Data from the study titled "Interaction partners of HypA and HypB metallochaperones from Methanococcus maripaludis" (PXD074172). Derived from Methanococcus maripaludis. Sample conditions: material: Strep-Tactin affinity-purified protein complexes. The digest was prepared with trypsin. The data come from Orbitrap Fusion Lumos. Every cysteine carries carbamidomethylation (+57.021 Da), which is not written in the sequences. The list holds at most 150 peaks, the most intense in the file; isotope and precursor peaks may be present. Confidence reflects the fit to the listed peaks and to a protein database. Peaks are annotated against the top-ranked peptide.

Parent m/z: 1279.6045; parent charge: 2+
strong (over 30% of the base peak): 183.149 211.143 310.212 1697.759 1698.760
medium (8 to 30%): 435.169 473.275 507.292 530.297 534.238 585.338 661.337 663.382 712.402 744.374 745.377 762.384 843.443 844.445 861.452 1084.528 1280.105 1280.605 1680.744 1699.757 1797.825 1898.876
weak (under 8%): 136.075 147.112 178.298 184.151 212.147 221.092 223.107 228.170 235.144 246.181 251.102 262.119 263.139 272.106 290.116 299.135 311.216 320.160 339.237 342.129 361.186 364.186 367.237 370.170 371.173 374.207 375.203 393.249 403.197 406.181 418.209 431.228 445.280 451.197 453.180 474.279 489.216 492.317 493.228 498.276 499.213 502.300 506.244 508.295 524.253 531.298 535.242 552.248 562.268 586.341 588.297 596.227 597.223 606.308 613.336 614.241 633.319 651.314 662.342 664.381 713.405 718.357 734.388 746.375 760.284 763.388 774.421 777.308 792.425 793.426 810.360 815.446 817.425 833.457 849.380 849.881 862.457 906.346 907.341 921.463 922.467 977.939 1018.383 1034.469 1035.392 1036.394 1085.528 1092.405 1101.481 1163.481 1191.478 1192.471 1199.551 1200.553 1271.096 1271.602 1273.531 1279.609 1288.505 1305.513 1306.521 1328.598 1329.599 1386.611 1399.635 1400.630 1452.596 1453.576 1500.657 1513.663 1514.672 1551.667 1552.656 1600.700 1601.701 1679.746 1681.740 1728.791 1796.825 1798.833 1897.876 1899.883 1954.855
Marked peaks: 147.112 is y(1) +K; 246.181 is y(2) +V; 393.249 is y(3) +F; 507.292 is y(4) +N; 663.382 is y(6) +GV; 792.425 is y(7) +E; 921.463 is y(8) +E; 1084.528 is y(9) +Y; 1199.551 is y(10) +D; 1328.598 is y(11) +E; 1399.635 is y(12) +A; 1513.663 is y(13) +N; 1600.700 is y(14) +S; 1697.759 is y(15) +P; 849.380 is y(15) 2+; 1796.825 is y(16) +V; 1897.876 is y(17) +T; 211.143 is b(2) +PI; 310.212 is b(3) +V; 473.275 is b(4) +Y; 530.297 is b(5) +G; 661.337 is b(6) +M; 762.384 is b(7) +T; 861.452 is b(8) +V; 228.170 is y(2)-H2O; 1679.746 is y(15)-H2O; 1680.744 is y(15)-NH3; 1034.469 is y(19)-H2O 2+; 744.374 is b(7)-H2O; 843.443 is b(8)-H2O; 183.149 is a(2); 445.280 is a(4); 502.300 is a(5); 734.388 is a(7); 833.457 is a(8); 1271.096 is prec-NH3 2+; 1279.609 is prec 2+; 221.092 is YG internal; 235.144 is VY-CO internal; 262.119 is NF internal; 263.139 is VY internal; 272.106 is GMT-H2O internal; 290.116 is GMT internal; 299.135 is PSN internal; 320.160 is VYG internal; 361.186 is VNF internal; 370.170 is PSNA internal; 418.209 is GVNF internal; 451.197 is VYGM internal; 453.180 is YGMT internal; 499.213 is PSNAE internal; 614.241 is PSNAED internal; 136.075 is immonium Y; 184.151 is a(2) isotope; 212.147 is b(2) isotope; 311.216 is b(3) isotope; 474.279 is b(4) isotope; 508.295 is y(4) isotope; 531.298 is b(5) isotope; 662.342 is b(6) isotope; 664.381 is y(6) isotope; 745.377 is b(7)-H2O isotope; 746.375 is b(7)-H2O 2nd isotope; 763.388 is b(7) isotope; 793.426 is y(7) isotope; 844.445 is b(8)-H2O isotope; 849.881 is y(15) 2+ isotope; 862.457 is b(8) isotope; 922.467 is y(8) isotope; 1085.528 is y(9) isotope; 1200.553 is y(10) isotope; 1271.602 is prec-NH3 2+ isotope; 1280.105 is prec 2+ isotope; 1280.605 is prec 2+ 2nd isotope; 1329.599 is y(11) isotope; 1400.630 is y(12) isotope; 1514.672 is y(13) isotope; 1601.701 is y(14) isotope; 1681.740 is y(15)-NH3 isotope; 1698.760 is y(15) isotope; 1699.757 is y(15) 2nd isotope; 1797.825 is y(16) isotope; 1798.833 is y(16) 2nd isotope; 1898.876 is y(17) isotope; 1899.883 is y(17) 2nd isotope
Peptide: PIVYGMTVPSNAEDYEEGVNFVK
ID confidence: secure
Modified residues: none | Molecular formula: C115H172N26O38S | Calculated monoisotopic mass: 2557.2047 Da | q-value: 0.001 | From protein: Uncharacterized solute-binding protein MMP1652 (MMP1652, P61618) | Residues: 273-295 | Observed mass: 2557.194 Da